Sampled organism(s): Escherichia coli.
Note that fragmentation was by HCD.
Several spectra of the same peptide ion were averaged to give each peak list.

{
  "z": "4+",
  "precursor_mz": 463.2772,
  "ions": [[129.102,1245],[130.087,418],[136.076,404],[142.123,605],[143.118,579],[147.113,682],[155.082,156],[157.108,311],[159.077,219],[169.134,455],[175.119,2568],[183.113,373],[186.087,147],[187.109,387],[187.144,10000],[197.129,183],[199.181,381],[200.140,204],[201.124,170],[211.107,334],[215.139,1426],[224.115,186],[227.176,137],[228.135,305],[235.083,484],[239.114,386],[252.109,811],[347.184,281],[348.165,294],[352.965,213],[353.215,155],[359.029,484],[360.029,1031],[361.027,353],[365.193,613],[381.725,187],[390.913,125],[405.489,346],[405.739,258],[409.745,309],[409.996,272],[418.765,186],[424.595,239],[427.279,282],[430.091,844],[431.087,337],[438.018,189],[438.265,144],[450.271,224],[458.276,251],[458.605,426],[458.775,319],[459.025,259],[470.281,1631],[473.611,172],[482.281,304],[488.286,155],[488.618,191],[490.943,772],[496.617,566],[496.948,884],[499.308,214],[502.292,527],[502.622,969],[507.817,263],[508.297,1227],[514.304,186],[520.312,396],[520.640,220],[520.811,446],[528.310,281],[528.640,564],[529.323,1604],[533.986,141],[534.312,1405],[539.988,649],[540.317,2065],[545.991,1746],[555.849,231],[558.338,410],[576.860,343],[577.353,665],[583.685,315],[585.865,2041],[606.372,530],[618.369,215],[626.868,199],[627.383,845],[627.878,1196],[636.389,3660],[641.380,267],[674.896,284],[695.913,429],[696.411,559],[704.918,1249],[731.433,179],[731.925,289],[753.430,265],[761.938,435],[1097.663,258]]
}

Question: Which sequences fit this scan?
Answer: TILNHTLGFPRVGLRR, very high

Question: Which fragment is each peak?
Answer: y1-H2O = 157.108, y1 = 175.119, a2 = 187.144, b2-H2O = 197.129, internal IL-CO = 199.181, internal LN-CO = 200.140, b2 = 215.139, internal NH-CO = 224.115, internal IL = 227.176, internal LN = 228.135, internal HT = 239.114, internal NH = 252.109, y9³⁺ = 353.215, internal LNH = 365.193, y10³⁺ = 390.913, y14⁴⁺ = 409.745, y14⁴⁺ iso1 = 409.996, y7-NH3²⁺ = 418.765, y11³⁺ = 424.595, y7²⁺ = 427.279, y15⁴⁺ = 438.018, y15⁴⁺ iso1 = 438.265, precursor-H2O⁴⁺ = 458.775, precursor-NH3⁴⁺ = 459.025, y12³⁺ = 470.281, y13³⁺ = 508.297, y9-NH3²⁺ = 520.811, y9²⁺ = 529.323, y14³⁺ = 545.991, y10-NH3²⁺ = 577.353, y15³⁺ = 583.685, y10²⁺ = 585.865, y11-H2O²⁺ = 627.383, y11-NH3²⁺ = 627.878, y11²⁺ = 636.389, y12-H2O²⁺ = 695.913, y12-NH3²⁺ = 696.411, y12²⁺ = 704.918, y13-NH3²⁺ = 753.430, y13²⁺ = 761.938